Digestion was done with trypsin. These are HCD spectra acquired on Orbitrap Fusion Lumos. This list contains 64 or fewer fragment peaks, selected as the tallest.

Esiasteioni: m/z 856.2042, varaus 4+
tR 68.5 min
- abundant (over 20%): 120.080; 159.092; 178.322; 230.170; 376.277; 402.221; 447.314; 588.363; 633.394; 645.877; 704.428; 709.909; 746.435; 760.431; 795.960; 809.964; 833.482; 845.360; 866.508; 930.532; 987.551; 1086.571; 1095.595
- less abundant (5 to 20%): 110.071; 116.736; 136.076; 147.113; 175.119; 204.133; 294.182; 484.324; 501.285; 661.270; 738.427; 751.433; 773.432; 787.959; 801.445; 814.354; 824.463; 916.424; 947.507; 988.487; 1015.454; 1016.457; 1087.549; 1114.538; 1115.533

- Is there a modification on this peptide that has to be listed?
  Yes, the peptide bears a TMT 6/10/11-plex tag on the N-terminus, a TMT 6/10/11-plex tag on K7 and a TMT 6/10/11-plex tag on K25.

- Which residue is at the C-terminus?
  Lysine (K)

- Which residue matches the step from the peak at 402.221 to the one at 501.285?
  Delta = 99.064; match: valine (V) (residue mass 99.068).

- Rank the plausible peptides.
  [TMT6plex]-GDVAFVK[TMT6plex]DQTVIQNTDGNNNEAWAK[TMT6plex] (confidence 99%)

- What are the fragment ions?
  120.080 imm F, 159.092 imm W, 230.170 intact tag, 376.277 y1, 402.221 b2, 447.314 y2, 501.285 b3, 588.363 b7²⁺, 633.394 y3, 645.877 b8²⁺, 704.428 y4, 709.909 b9²⁺, 751.433 b10-H2O²⁺, 760.431 b10²⁺, 801.445 b11-NH3²⁺, 809.964 b11²⁺, 833.482 y5, 866.508 b12²⁺, 930.532 b13²⁺, 947.507 y6, 987.551 b14²⁺, 1095.595 b16²⁺, 1115.533 y18-NH3²⁺

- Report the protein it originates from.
  Serotransferrin (TF, Q29443, Bos taurus), residues 554 to 578.

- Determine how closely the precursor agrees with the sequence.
  The theoretical value, m/z 856.2043, yields a relative error of -0.2 ppm.

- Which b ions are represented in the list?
  b2, b3, b7, b8, b9, b10, b11, b12, b13, b14 and b16.